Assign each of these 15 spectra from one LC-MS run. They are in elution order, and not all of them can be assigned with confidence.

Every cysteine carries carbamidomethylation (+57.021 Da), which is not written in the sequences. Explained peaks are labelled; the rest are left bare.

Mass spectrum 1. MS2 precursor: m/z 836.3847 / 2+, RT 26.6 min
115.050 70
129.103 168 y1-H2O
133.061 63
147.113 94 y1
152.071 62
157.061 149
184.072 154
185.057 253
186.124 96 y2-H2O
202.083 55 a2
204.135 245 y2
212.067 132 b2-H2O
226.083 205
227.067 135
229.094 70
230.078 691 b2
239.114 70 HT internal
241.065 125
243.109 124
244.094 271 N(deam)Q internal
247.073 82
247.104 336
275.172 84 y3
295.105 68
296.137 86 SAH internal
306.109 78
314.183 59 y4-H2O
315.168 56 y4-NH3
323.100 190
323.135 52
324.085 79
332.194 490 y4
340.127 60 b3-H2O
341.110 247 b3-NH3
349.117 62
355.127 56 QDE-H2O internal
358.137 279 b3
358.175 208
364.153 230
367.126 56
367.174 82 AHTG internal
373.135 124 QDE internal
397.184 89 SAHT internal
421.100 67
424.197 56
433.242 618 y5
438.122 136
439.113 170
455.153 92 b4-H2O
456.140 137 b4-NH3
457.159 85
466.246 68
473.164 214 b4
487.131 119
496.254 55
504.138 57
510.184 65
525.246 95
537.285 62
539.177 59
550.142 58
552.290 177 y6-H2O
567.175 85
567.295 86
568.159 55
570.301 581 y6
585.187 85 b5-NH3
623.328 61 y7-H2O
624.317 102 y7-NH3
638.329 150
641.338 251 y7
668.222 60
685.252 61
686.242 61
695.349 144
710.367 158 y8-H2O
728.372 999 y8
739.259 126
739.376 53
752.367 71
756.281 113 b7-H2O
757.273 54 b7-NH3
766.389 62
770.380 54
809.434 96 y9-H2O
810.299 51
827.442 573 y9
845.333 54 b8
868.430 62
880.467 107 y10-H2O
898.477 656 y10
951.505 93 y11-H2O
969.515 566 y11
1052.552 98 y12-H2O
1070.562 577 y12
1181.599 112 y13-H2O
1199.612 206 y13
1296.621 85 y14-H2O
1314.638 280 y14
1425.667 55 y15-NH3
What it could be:
1. NN(deam)QDETAAVSAHTGAGK (prob. 70%)
2. N(deam)NQDETAAVSAHTGAGK (prob. 20%)
3. NNQ(deam)DETAAVSAHTGAGK (prob. 5%)

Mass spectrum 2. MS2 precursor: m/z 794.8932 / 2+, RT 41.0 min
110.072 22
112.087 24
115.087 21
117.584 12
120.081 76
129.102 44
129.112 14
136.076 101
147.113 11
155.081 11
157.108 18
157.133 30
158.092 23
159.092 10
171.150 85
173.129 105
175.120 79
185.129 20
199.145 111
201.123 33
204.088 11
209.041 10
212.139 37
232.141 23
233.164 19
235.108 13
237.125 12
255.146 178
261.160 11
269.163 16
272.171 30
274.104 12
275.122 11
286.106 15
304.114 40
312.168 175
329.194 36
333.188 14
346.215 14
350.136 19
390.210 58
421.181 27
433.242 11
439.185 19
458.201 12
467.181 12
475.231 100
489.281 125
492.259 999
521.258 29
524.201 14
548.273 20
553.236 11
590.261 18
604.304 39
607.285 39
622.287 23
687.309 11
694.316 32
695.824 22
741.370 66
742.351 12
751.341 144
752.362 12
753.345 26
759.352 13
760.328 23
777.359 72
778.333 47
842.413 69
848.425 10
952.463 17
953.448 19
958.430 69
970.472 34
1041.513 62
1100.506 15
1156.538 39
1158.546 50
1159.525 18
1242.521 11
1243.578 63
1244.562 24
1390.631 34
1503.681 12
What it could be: no peptide assigned

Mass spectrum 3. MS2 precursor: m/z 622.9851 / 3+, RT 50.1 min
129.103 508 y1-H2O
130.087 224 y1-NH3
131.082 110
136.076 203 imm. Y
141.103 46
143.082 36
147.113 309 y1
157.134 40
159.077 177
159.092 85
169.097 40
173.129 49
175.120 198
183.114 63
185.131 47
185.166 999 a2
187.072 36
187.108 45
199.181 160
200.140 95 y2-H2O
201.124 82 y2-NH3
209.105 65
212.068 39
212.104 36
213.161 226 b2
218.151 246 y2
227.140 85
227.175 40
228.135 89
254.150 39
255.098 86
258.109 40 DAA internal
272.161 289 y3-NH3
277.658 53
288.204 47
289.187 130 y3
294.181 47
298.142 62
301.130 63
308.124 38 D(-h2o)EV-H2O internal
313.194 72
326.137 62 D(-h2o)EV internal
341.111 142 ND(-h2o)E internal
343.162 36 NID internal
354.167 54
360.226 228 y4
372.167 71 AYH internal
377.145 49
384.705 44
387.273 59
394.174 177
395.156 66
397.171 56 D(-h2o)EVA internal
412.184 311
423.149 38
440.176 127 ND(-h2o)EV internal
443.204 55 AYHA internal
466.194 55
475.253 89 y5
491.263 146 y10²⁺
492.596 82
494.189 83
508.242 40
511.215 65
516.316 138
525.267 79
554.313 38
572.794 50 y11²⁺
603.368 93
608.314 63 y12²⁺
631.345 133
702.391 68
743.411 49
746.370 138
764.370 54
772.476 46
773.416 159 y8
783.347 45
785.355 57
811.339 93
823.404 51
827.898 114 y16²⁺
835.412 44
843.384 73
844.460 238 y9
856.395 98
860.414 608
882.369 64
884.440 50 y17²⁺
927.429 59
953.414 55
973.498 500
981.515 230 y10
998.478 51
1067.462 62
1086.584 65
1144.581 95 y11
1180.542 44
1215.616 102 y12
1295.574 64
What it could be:
1. VLND(-h2o)EVAYHAANIDAAAK (prob. 70%)
2. VLNDE(-h2o)VAYHAANIDAAAK (prob. 15%)

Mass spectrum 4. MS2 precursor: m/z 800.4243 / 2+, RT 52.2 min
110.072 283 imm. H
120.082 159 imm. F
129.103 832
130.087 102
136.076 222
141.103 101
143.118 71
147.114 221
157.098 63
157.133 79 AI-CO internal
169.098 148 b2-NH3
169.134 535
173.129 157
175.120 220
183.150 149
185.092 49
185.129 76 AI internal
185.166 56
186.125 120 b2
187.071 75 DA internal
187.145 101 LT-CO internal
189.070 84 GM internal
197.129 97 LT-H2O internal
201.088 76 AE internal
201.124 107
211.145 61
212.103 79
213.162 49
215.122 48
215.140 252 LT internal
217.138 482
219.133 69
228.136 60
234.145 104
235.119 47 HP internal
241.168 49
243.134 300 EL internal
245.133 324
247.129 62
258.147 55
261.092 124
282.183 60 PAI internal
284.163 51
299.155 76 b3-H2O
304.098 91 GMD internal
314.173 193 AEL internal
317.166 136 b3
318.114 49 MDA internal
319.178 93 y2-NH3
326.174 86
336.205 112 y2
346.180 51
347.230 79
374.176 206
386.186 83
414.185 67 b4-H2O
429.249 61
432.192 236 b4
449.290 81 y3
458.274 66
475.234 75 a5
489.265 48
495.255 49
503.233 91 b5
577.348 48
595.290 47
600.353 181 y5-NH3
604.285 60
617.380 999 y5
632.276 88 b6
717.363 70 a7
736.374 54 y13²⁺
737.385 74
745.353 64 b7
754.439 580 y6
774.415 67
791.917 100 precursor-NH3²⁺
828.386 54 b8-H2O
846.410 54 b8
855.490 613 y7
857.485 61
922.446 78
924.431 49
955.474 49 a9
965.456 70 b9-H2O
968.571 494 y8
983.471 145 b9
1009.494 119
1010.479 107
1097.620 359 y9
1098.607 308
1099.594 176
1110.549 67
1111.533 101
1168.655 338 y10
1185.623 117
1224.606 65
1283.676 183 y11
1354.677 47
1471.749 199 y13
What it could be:
1. KGMDAELTHPAIFR(me) (prob. 40%)

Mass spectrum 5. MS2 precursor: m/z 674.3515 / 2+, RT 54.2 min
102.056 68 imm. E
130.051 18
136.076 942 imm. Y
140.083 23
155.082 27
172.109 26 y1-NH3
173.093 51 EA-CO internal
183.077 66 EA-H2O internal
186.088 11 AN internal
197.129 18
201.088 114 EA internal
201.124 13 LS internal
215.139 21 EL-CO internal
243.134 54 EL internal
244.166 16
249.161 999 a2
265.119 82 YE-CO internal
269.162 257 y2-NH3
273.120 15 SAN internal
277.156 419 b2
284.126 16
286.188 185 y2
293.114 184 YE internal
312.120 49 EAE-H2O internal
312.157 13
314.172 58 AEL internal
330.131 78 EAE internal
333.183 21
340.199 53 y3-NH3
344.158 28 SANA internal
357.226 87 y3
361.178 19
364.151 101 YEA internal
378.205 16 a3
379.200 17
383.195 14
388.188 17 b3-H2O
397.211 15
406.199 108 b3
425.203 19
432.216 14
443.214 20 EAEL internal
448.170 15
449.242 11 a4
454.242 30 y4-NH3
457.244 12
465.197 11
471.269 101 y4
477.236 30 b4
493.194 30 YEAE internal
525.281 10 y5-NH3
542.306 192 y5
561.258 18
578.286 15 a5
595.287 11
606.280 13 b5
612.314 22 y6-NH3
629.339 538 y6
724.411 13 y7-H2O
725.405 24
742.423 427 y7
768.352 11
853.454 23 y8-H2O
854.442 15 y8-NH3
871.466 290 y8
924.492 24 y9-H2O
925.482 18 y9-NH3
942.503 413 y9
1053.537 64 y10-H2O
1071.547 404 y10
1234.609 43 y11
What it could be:
1. LYEAELSANAPR(me) (prob. 90%)

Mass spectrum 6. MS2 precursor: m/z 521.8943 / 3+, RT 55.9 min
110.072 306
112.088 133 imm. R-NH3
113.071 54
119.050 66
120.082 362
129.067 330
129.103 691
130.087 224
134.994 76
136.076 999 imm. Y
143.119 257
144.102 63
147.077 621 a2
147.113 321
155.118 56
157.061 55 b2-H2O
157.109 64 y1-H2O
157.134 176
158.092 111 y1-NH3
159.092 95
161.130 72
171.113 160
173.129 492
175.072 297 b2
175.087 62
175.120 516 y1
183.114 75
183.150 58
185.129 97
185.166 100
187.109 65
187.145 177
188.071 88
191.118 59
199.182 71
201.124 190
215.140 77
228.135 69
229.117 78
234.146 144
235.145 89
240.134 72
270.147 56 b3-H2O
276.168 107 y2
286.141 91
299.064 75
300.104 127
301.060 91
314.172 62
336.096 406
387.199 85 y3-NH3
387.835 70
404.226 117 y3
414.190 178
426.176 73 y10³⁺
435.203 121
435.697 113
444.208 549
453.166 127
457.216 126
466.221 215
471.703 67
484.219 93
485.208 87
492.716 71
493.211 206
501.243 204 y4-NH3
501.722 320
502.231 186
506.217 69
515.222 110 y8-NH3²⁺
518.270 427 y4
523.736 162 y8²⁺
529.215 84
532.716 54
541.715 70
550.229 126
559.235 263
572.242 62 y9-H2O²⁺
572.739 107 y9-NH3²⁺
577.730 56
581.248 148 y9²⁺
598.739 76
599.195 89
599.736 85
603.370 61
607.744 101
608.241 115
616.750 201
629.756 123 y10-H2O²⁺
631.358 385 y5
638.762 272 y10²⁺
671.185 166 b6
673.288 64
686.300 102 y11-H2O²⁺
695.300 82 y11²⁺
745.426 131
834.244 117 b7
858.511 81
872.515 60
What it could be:
1. SSIDDDYVLNQTR with a calcium ion in place of two protons (+37.947 Da); the site is not settled (prob. 90%)

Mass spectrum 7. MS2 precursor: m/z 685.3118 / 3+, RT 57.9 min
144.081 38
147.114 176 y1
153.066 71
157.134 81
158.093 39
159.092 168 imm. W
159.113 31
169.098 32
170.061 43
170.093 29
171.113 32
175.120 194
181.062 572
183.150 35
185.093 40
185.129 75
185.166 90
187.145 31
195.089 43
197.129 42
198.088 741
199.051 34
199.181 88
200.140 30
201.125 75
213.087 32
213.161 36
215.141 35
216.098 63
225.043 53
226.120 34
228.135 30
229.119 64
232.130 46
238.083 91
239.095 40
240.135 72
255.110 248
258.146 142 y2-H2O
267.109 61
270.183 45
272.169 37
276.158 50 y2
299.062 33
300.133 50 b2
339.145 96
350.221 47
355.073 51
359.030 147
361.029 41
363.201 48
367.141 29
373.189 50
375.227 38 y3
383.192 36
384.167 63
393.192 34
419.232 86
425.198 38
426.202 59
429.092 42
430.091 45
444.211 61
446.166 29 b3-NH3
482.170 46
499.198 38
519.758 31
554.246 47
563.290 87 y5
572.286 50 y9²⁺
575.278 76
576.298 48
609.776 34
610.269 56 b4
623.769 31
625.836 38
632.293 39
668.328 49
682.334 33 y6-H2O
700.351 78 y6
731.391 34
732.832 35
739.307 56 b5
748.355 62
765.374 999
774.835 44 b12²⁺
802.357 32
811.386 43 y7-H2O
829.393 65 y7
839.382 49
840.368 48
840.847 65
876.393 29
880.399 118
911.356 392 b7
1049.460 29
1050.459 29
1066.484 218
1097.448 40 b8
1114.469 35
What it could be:
1. (fo)-DRYFEGDWKEHGMVEK (prob. 65%)

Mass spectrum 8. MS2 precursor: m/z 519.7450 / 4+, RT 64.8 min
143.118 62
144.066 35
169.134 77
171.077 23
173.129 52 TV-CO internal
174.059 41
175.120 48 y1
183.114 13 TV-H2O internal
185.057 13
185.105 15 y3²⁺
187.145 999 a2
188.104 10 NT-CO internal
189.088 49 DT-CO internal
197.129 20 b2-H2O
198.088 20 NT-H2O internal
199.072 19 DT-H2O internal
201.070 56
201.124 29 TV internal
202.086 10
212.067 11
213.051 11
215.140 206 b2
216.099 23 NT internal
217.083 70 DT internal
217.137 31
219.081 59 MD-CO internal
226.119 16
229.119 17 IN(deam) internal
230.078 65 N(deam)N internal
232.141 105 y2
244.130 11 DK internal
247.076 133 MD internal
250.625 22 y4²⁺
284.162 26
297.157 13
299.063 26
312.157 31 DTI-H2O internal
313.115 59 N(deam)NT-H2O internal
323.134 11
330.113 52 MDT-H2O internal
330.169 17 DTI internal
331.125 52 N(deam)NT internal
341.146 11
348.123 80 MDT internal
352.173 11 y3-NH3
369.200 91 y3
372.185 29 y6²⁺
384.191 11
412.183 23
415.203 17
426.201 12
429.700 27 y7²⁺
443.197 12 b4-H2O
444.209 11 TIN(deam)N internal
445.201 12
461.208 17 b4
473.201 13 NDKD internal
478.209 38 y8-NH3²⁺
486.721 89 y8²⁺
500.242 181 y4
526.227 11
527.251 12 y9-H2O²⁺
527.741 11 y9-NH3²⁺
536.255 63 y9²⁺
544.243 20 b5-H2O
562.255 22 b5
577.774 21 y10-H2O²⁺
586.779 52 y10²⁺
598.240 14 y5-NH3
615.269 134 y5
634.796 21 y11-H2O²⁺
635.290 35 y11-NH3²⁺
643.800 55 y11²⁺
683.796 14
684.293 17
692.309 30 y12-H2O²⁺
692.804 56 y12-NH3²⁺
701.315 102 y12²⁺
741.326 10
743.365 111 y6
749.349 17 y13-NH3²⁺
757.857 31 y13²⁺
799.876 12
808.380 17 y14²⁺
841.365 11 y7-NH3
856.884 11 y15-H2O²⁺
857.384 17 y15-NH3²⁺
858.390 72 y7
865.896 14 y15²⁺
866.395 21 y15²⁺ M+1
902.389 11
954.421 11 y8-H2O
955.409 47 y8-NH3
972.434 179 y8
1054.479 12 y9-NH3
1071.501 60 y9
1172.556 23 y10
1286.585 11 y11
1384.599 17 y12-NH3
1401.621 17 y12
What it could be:
1. TLMDTIN(deam)NTVNDKDMHGR (prob. 95%)

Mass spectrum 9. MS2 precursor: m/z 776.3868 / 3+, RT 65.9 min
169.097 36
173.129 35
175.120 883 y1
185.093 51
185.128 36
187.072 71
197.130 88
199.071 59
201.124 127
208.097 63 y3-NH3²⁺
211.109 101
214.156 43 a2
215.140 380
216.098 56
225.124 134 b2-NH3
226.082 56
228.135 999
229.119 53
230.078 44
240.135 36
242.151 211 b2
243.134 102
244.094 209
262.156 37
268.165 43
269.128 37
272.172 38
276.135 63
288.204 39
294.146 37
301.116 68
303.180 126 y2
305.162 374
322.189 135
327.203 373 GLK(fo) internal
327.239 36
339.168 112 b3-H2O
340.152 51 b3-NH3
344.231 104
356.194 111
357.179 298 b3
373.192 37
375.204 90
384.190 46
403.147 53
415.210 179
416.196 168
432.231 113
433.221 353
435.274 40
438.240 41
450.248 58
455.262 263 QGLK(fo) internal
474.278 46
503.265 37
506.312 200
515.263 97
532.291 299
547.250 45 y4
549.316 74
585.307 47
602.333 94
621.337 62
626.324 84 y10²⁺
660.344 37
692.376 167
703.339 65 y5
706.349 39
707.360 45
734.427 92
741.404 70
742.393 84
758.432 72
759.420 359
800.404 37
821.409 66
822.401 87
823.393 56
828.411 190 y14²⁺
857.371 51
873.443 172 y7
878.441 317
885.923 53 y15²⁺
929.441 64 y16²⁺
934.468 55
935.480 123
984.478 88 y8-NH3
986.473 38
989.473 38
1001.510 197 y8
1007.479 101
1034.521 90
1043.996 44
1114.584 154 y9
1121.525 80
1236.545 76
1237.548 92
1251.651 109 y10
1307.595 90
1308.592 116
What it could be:
1. LQDISDGPSYHIQGLK(fo)DEQR (prob. 85%)

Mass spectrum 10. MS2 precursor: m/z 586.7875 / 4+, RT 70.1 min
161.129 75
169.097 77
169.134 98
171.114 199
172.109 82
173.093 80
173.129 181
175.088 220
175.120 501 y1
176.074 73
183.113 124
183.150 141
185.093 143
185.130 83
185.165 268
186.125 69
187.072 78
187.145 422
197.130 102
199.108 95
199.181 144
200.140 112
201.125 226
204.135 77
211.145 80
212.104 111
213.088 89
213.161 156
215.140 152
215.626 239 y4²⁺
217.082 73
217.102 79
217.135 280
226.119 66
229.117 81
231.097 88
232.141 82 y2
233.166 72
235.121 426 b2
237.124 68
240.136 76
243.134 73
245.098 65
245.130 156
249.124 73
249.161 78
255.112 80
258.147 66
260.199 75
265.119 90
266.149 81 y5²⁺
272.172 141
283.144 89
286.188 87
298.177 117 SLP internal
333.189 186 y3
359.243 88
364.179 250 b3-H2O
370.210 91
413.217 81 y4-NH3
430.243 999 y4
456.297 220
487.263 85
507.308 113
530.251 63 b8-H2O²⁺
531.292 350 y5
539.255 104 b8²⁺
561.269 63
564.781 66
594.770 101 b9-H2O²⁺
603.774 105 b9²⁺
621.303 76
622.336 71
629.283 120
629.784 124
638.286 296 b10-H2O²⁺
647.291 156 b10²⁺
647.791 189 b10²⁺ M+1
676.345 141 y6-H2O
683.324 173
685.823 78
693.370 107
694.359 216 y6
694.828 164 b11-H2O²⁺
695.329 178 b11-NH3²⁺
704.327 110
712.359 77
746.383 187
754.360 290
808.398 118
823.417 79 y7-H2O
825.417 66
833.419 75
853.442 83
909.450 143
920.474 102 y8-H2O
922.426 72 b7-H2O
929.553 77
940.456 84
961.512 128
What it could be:
1. HPFW(ox)EQVHESLPFYTPTGR (prob. 35%)
2. HPFW(ox)EQVHESIPFYTPTGR (prob. 35%)

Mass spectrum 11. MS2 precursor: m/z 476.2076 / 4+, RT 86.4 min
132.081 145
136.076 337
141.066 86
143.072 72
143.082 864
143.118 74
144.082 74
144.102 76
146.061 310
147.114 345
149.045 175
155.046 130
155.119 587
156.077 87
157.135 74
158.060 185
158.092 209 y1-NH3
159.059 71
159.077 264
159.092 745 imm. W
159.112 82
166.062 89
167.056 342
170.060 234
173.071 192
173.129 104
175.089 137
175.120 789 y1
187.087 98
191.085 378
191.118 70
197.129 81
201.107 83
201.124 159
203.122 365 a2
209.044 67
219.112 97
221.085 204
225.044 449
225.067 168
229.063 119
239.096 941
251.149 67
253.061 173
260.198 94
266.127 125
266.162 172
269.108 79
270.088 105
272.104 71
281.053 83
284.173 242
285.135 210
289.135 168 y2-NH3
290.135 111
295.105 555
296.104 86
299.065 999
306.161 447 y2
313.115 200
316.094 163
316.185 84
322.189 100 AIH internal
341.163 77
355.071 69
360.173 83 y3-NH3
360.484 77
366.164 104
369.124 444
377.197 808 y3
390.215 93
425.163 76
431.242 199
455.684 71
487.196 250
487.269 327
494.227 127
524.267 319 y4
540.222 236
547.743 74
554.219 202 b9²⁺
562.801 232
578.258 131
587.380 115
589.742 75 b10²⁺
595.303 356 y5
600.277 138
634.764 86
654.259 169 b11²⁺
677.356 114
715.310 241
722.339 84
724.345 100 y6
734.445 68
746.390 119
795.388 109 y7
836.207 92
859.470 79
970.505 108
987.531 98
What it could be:
1. VMWDTDAIHAEAFAMR, carrying a calcium ion in place of two protons (+37.947 Da) at an undetermined site (prob. 40%)

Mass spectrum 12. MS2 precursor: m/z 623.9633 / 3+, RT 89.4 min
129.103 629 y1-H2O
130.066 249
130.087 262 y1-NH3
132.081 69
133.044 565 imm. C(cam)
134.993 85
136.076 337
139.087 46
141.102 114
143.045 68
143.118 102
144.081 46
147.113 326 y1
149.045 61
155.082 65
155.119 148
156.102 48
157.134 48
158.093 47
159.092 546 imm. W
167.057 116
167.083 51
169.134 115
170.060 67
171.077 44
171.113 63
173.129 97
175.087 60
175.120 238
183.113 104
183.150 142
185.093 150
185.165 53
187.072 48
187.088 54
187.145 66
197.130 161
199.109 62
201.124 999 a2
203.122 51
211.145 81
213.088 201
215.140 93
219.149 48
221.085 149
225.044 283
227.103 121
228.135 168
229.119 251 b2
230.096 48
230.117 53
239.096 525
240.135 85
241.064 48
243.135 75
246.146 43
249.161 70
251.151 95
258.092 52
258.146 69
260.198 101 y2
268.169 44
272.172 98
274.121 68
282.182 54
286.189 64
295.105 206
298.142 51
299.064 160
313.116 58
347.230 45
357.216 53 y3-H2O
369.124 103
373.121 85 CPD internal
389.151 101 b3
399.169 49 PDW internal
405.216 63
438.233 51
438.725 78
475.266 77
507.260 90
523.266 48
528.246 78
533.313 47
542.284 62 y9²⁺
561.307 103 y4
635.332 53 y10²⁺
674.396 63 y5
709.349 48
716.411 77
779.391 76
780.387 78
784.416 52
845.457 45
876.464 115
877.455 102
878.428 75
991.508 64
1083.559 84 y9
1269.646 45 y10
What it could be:
1. DLCPDWSGQHIWS(fo)LK (prob. 60%)
2. DLCPDWS(fo)GQHIWSLK (prob. 20%)

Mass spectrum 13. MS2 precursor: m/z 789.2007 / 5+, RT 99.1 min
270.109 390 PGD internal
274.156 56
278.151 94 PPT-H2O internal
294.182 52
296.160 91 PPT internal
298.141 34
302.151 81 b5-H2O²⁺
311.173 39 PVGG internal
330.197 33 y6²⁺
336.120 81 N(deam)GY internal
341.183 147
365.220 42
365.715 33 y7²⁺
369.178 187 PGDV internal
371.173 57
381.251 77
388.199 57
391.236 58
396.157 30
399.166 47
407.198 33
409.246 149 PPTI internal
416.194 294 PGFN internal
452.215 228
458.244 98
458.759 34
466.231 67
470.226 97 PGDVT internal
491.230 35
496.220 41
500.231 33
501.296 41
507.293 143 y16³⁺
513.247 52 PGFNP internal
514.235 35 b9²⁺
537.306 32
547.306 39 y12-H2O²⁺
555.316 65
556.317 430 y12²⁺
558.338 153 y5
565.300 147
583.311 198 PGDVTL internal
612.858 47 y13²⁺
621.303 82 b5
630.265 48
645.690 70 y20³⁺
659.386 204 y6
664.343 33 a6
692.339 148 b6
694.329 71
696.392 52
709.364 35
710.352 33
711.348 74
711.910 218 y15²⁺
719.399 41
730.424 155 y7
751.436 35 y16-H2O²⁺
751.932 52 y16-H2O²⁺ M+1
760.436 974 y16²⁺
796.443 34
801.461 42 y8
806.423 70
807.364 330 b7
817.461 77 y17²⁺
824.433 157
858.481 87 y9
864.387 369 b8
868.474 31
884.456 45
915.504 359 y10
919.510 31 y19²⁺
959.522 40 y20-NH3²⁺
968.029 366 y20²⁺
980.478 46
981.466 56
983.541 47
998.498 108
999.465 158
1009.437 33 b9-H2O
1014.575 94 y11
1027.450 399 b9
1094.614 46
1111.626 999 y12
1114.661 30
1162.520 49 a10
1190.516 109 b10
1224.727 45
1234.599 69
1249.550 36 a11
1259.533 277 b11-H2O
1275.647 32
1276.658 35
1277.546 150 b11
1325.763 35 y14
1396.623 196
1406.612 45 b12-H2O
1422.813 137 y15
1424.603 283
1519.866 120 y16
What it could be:
1. TRAEYAN(deam)GYYSFPGDVTLPGFNPPTIPVGGAATGTRPK at M+1 (prob. 90%)

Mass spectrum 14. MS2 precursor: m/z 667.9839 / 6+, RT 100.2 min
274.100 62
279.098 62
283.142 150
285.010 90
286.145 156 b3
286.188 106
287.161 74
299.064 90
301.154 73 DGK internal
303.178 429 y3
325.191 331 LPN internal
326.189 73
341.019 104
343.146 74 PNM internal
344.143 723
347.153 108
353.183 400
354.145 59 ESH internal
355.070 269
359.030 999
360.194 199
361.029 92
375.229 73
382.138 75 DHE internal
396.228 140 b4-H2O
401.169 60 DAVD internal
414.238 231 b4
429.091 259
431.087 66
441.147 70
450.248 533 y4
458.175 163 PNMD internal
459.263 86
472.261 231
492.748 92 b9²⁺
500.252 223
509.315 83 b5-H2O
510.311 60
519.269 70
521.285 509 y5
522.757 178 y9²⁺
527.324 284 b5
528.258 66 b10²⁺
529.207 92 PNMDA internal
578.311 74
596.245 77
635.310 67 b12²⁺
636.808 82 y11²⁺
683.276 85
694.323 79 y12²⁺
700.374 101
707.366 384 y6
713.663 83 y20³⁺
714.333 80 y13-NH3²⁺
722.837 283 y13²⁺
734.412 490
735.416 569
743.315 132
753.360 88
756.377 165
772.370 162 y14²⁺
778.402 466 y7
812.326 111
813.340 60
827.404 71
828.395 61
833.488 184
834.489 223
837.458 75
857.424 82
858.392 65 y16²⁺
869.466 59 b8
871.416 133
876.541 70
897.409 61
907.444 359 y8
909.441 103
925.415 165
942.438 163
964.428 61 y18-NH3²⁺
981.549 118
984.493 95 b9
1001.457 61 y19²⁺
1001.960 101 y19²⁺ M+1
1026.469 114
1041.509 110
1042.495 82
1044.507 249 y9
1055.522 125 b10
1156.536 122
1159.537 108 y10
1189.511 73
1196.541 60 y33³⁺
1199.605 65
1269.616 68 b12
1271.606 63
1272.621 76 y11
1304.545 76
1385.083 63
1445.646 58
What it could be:
1. IDGKLPNMDAVDYTLESHGQTGDVGDLDHEAWAFAGR at M+2 (prob. 98%)

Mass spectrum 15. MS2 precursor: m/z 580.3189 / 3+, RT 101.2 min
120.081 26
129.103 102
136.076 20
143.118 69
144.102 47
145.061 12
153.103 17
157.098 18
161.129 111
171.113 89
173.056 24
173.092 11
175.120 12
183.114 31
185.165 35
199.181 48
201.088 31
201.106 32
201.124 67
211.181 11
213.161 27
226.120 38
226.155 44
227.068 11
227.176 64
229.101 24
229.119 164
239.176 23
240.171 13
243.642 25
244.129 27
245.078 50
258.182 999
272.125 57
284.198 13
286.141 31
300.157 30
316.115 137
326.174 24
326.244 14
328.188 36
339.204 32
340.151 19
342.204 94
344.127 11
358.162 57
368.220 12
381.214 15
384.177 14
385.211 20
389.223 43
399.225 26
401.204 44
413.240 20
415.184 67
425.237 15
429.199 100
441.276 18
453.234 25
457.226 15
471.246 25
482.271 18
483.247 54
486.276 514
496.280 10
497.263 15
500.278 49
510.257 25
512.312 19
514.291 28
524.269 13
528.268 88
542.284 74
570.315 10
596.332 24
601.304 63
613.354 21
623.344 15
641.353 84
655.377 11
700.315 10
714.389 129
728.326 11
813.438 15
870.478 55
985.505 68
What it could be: unassigned

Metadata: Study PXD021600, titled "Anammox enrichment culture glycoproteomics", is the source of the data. The study's record names Candidatus Kuenenia stuttgartensis and Candidatus Brocadia sapporoensis. Sample conditions: material: enrichment culture biomass. For digestion, trypsin was used. Mass spectrometer: Q Exactive. Fragmentation method: HCD.